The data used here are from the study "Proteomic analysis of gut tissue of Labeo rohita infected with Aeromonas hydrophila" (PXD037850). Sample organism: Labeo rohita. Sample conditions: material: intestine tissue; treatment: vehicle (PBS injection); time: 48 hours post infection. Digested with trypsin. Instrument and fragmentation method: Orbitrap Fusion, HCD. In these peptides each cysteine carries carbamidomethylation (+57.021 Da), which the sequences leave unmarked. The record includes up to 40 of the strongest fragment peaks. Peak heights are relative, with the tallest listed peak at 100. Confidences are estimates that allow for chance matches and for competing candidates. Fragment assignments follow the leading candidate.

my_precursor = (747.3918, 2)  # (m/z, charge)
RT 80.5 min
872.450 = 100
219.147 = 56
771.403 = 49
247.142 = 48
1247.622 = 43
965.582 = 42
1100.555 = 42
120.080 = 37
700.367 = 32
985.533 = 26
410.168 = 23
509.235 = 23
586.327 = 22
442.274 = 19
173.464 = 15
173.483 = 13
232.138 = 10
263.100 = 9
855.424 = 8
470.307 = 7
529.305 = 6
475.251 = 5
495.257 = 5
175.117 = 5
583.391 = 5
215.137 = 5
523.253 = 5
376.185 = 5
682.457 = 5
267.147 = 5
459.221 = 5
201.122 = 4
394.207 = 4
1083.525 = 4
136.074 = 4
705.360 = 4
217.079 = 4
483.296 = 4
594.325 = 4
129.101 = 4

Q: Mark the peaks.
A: 175.12 is y1 +R; 232.14 is y2 +G; 442.27 is y4 +PI; 529.31 is y5 +S; 586.33 is y6 +G; 700.37 is y7 +N; 771.40 is y8 +A; 872.45 is y9 +T; 985.53 is y10 +I; 1100.56 is y11 +D; 1247.62 is y12 +F; 247.14 is b2 +VF; 394.21 is b3 +F; 509.24 is b4 +D; 855.42 is y9-NH3; 1083.53 is y11-NH3; 705.36 is b6-H2O; 219.15 is a2; 215.14 is internal IT; 263.10 is internal FD; 376.19 is internal FDI; 410.17 is internal FFD; 523.25 is internal FFDI; 120.08 is imm F

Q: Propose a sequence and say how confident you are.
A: VFFDITANGSPIGR (very strong, 99%)

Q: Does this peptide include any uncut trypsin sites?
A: Missed cleavages: none.

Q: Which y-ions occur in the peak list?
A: y1, y2, y4, y5, y6, y7, y8, y9, y10, y11 and y12.

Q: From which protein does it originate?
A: Peptidyl-prolyl cis-trans isomerase (ROHU_024689, A0A498MHQ4), residues 6 to 19.